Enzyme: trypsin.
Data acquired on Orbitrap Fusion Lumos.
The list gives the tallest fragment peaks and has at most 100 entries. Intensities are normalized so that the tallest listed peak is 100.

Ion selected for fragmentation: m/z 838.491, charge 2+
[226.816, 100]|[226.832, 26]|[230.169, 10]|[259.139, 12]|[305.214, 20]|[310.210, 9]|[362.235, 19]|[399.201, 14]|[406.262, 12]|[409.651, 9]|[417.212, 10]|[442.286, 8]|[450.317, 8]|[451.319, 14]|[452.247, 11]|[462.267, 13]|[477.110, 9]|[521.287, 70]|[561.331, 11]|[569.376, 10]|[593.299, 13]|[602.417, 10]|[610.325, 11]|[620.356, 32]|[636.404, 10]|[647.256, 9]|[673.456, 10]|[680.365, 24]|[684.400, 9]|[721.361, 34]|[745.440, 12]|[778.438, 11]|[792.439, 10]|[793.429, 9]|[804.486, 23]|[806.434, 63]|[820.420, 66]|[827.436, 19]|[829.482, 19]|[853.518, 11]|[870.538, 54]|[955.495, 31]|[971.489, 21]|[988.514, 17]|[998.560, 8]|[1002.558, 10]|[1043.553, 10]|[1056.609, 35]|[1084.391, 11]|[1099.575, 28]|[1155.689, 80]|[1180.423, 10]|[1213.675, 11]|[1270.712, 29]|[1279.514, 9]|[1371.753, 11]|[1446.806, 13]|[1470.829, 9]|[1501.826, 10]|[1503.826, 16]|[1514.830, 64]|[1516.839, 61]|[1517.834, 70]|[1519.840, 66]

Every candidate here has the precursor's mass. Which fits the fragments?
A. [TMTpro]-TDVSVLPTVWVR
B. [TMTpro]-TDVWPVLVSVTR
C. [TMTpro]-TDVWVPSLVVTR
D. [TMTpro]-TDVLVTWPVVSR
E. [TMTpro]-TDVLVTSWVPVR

B
Matched b and y fragment ions: 6 for A, 11 for B, 9 for C, 6 for D and 6 for E.

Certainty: very high
Ions assigned: 259.139 is y2-NH3 | 305.214 is whole tag | 310.210 is int(PVL) | 406.262 is b1 | 462.267 is y4 | 521.287 is b2 | 561.331 is y5 | 620.356 is b3 | 778.438 is a4 | 806.434 is b4 | 829.482 is parent-H2O²⁺ | 853.518 is y8-NH3 | 870.538 is y8 | 1002.558 is b6 | 1056.609 is y9 | 1155.689 is y10 | 1270.712 is y11